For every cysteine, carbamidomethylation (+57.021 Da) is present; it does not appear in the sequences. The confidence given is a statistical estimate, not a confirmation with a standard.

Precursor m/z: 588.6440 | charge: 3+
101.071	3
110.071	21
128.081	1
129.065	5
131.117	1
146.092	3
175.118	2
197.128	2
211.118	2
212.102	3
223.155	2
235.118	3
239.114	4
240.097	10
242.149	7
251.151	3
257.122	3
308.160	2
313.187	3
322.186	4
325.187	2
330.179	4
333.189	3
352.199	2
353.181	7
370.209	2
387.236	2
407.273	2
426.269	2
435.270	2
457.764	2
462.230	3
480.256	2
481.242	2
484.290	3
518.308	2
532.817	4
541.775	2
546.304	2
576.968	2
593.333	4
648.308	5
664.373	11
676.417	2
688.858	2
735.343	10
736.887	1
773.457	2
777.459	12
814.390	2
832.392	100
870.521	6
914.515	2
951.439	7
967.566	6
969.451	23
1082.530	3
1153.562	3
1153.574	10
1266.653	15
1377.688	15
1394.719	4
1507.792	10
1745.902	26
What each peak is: 832.392 [y7], 969.451 [y8], 110.071 [imm H], 777.459 [b7-H2O], 664.373 [b6-H2O], 735.343 [y6], 242.149 [internal QL], 951.439 [y8-H2O], 648.308 [y5], 333.189 [y3], 1082.530 [y9], 462.230 [y4], 101.071 [a1], 251.151 [internal LH], 235.118 [internal HP], 814.390 [y7-H2O], 457.764 [b8-H2O++], 175.118 [y1], 914.515 [b8-H2O], 223.155 [internal LH-CO], 541.775 [y9++]
Proposed sequence: QKSQLPLHPSWEASR (98%)
Formula: C78H122N24O23 | Calculated mass: 1762.9115 Da | Precursor error: -0.7 ppm | Explained intensity: 54% | Bonds covered: 8 of 14 | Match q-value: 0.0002 | Stretches of unproven order: Q1-P6, A13-S14

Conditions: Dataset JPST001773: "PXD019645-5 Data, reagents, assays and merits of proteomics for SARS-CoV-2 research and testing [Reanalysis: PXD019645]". Proteins were cut into peptides with trypsin. Note that the instrument was Orbitrap Fusion Lumos.